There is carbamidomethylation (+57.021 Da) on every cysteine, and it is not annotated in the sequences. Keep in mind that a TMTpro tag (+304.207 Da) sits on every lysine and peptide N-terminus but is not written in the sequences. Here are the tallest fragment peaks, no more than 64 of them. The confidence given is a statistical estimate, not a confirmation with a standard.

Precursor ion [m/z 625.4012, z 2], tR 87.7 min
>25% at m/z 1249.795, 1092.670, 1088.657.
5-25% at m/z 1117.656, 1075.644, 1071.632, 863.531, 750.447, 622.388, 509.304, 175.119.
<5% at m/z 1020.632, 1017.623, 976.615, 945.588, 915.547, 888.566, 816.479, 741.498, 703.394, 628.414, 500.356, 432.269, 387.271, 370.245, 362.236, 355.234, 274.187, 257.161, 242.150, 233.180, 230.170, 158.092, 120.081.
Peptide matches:
1. GFIQLLVR (confident, 99%)
Modified residues: only the fixed ones
Theoretical neutral mass: 1248.7879 Da
Bond coverage: 7 of 7
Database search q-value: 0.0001
Protein: Cytosolic 10-formyltetrahydrofolate dehydrogenase (Aldh1l1, P28037)
Protein positions: 386-393
Observed mass: 1248.788 Da
Residues whose order the peaks leave open: none
Peak labels: immonium F = 120.081; y1-NH3 = 158.092; y1 = 175.119; y2-NH3 = 257.161; y2 = 274.187; b1 = 362.236; y3-NH3 = 370.245; y3 = 387.271; y4 = 500.356; b2 = 509.304; b3 = 622.388; y5 = 628.414; y6 = 741.498; b4 = 750.447; b5 = 863.531; y7 = 888.566; b6 = 976.615; precursor = 1249.795

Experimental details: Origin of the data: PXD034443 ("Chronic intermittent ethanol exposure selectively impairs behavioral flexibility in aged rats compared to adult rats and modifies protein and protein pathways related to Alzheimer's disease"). Taxon: Rattus norvegicus. Recorded for this sample: material: hippocampus; time: aged (70 weeks old at start); tmt mix: ethanol gavage and water gavage rats; fraction: 3. The peptides result from digestion with trypsin. Instrument of acquisition: Q Exactive HF.